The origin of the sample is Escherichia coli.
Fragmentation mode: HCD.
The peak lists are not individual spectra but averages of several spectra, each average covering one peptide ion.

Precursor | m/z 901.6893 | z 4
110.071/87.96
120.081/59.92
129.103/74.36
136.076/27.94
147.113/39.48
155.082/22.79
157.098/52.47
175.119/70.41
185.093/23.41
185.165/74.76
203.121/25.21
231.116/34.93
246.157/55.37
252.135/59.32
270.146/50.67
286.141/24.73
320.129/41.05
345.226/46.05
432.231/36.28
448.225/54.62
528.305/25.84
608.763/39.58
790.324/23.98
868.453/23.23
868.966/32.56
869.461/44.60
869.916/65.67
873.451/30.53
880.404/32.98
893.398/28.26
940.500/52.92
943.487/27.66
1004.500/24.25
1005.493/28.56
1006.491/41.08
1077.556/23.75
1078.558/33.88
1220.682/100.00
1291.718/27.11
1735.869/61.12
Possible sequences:
* AAPM(ox)M(ox)QQPAQSNAAAPATVPSMEAPAAAEISGHIVR - low
Peak labels: 110.071 (immonium H) | 175.119 (y1) | 252.135 (int(PAT-H2O)) | 270.146 (int(PAT)) | 790.324 (b7) | 868.453 (y17++) | 868.966 (y17++ M+1) | 869.461 (y17++ M+2) | 1220.682 (y12) | 1291.718 (y13) | 1735.869 (y17)